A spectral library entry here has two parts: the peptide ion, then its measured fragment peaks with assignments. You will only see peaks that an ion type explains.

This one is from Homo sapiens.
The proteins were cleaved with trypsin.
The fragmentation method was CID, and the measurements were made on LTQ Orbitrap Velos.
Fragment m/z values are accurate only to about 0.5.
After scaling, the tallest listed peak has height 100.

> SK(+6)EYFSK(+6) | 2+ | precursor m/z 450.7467
135.2 <14> y(1)-H2O
222.3 <18> b(2)
240.3 <7> y(2)
351.3 <12> b(3)
407.6 <20> y(6)^2
441.7 <89> p-H2O^2
550.4 <29> y(4)
551.5 <6> y(4)+i
661.4 <15> b(5)
679.5 <100> y(5)
680.5 <23> y(5)+i
748.6 <9> b(6)
Chance of being right: 99%

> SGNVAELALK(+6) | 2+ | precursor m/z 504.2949
259.3 <12> b(3)
266.4 <6> y(2)
330.4 <22> a(4)
358.4 <32> b(4)
411.4 <8> b(5)-H2O
432.5 <14> y(4)-H2O or y(8)^2
450.6 <7> y(4)
495.7 <69> p-H2O^2
579.5 <21> y(5)
633.6 <7> y(6)-NH3
650.6 <100> y(6)
651.5 <10> y(6)+i
742.4 <8> b(8)
749.6 <21> y(7)
855.5 <10> b(9)
Chance of being right: 99%

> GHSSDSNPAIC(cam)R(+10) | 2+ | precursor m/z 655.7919
264.3 <5> b(3)-H2O
282.3 <3> b(3)
345.2 <4> y(2)
571.3 <4> b(6)
626.5 <15> y(5)
647.1 <100> p-H2O^2
667.4 <3> b(7)-H2O
685.5 <9> b(7)
686.6 <2> b(7)+i
740.5 <4> y(6)
827.5 <9> y(7)
828.7 <5> y(7)+i
942.7 <3> y(8)
966.6 <6> b(10)
967.6 <3> b(10)+i
1029.6 <15> y(9)
1030.7 <7> y(9)+i
1116.6 <23> y(10)
1117.6 <13> y(10)+i
Chance of being right: 99%

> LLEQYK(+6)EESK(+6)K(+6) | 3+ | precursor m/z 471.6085
199.3 <9> a(2)
227.4 <5> b(2)
529.5 <5> y(8)^2
585.0 <29> y(9)-H2O^2
594.0 <100> y(9)^2
650.6 <33> y(10)^2
Chance of being right: 99%